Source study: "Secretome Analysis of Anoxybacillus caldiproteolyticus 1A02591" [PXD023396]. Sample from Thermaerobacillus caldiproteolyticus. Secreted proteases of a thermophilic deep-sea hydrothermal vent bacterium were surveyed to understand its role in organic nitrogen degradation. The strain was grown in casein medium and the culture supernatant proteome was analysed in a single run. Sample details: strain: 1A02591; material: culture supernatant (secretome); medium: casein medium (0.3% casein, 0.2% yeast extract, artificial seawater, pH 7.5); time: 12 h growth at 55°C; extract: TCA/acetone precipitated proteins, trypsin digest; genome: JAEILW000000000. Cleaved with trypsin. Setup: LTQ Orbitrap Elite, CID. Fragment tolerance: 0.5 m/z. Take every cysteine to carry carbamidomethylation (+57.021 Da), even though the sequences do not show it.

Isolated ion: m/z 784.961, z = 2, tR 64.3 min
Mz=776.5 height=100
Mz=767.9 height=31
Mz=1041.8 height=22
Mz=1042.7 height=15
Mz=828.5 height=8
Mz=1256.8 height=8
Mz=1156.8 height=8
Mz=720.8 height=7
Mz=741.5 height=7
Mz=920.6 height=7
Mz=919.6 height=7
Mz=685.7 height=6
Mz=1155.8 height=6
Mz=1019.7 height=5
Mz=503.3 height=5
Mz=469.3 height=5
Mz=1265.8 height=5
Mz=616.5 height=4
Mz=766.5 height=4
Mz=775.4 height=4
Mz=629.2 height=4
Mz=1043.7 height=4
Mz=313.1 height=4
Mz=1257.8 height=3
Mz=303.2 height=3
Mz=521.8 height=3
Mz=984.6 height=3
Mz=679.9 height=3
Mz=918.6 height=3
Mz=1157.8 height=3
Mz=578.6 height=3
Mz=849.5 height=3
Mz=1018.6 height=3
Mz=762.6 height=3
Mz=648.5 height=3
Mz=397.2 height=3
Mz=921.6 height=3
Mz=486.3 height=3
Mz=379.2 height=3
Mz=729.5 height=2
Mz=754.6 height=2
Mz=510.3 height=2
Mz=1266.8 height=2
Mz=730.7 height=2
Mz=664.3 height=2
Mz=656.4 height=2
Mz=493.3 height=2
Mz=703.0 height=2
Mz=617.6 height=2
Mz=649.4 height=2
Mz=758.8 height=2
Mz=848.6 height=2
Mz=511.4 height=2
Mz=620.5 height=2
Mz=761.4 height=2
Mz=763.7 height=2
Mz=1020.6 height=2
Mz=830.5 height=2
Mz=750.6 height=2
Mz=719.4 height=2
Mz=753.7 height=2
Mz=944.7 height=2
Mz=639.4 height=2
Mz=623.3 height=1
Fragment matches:
  303.2 y2 +KR
  503.3 y4 +SI
  616.5 y5 +I
  729.5 y6 +I
  1041.8 y9 +PNT
  1155.8 y10 +N
  1256.8 y11 +T
  313.1 b3 +QAI
  486.3 y4-NH3
  397.2 b4-NH3
  510.3 b5-H2O
  617.6 y5 isotope
  1042.7 y9 isotope
  1257.8 y11 isotope
Top candidate: QAITNPNTIISIKR
Assignment confidence: high, 99%
Chemical formula: C68H121N21O21; Calculated mass: 1567.9046 Da; Cleavages seen: 7 of 13; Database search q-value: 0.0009; Protein: Chaperone protein DnaK (dnaK, A0A7W0BYK5); Residues: 56-69; Taxon: Thermaerobacillus caldiproteolyticus